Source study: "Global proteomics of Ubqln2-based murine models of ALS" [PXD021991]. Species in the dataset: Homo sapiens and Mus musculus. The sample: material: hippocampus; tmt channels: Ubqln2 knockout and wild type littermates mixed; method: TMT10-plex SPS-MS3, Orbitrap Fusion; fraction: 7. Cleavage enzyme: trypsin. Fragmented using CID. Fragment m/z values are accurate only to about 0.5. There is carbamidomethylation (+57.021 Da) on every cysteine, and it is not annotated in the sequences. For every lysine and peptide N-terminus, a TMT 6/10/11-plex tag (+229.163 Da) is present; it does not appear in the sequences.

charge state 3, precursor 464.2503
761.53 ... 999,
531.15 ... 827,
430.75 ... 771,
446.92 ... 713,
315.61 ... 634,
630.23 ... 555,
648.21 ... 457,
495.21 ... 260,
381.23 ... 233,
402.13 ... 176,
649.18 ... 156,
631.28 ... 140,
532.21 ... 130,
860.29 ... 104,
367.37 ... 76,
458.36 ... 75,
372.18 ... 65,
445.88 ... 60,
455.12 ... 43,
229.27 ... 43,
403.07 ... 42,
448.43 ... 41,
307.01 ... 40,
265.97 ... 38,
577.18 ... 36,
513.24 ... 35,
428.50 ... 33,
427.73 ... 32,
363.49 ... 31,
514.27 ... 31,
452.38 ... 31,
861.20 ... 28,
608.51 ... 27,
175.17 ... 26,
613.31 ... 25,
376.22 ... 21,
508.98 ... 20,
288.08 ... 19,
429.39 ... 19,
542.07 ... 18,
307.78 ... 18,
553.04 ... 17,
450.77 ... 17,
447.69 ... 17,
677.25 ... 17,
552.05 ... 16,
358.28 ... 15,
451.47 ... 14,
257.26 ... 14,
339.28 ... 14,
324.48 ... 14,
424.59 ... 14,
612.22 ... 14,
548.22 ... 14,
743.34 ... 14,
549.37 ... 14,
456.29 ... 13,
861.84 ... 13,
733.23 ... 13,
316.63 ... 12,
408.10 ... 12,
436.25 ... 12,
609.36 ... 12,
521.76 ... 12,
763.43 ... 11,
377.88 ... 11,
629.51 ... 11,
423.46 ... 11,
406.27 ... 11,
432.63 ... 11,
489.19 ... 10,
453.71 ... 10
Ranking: {"HEEHVQNIR": 0.50, "something unlisted": 0.50}
Observed mass: 1389.729 Da
Labelled peaks:
| m/z | ion |
|---|---|
| 175.17 | y1 |
| 265.97 | y4 2+ |
| 315.61 | y5 2+ |
| 367.37 | b1 |
| 402.13 | y3 |
| 403.07 | y3 isotope |
| 448.43 | y7 2+ |
| 458.36 | p-H2O 3+ |
| 495.21 | b6 2+ |